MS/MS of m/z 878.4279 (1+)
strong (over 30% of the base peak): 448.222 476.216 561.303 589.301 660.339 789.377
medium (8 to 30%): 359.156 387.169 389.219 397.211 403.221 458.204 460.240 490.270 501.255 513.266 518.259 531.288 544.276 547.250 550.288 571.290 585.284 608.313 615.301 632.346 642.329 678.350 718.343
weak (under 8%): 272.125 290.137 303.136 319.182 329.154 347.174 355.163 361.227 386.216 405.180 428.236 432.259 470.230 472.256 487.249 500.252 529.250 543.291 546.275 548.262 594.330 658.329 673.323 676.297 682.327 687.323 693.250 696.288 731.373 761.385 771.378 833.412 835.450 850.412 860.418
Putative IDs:
#1 AEAGFLAEA 70%
#2 AEGAFLAEA 25%
Another sequence also explains some of the peaks.
Fragment assignments for the first candidate: y(3) at 290.14, y(4) at 403.22, y(5) at 550.29, y(7) at 678.35, b(3) at 272.13, b(5) at 476.22, b(6) at 589.30, b(7) at 660.34, b(8) at 789.38, b(5)-H2O at 458.20, b(6)-H2O at 571.29, b(7)-H2O at 642.33, b(8)-H2O at 771.38, a(5) at 448.22, a(6) at 561.30, a(7) at 632.35, a(8) at 761.39, parent-H2O at 860.42, int. AGFL at 389.22, int. EAGF at 405.18

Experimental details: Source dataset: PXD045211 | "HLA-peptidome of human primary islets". Sample from Homo sapiens. Was there a digestion step? No, the peptides were measured without protease treatment. The peptides were measured on timsTOF SCP.